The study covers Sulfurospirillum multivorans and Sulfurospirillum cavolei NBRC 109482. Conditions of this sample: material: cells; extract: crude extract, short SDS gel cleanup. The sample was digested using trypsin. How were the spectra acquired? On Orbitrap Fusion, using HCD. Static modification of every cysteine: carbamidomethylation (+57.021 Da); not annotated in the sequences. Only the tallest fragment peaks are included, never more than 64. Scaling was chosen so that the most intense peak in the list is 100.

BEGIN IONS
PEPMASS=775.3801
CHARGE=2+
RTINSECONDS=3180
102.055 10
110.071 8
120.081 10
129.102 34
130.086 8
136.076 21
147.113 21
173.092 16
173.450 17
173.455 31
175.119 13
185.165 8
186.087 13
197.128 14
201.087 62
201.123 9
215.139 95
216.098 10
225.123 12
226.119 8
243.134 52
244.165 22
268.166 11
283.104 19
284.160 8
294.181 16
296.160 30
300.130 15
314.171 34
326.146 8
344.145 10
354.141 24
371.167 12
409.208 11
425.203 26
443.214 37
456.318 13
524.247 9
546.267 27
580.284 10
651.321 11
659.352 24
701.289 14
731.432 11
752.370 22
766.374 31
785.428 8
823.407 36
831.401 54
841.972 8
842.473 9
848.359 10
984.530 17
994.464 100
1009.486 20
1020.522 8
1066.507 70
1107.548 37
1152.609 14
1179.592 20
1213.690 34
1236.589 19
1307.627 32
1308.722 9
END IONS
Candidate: EIAEIYGDIHDFK (0.99)
PTMs: none
Molecular formula: C71H104N16O23
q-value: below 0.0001
Stretches of unproven order: E1-I2, G7-D8
Fragment matches: a1 = 102.055, imm H = 110.071, imm F = 120.081, y1-H2O = 129.102, y1-NH3 = 130.086, imm Y = 136.076, y1 = 147.113, int AE-CO = 173.092, int AE = 201.087, a2 = 215.139, b2-H2O = 225.123, b2 = 243.134, y2 = 294.181, b3-H2O = 296.160, b3 = 314.171, y3 = 409.208, b4-H2O = 425.203, b4 = 443.214, y4 = 546.267, y5 = 659.352, precursor-H2O(2+) = 766.374, y7 = 831.401, y8 = 994.464, y9 = 1107.548, y10 = 1236.589, y11 = 1307.627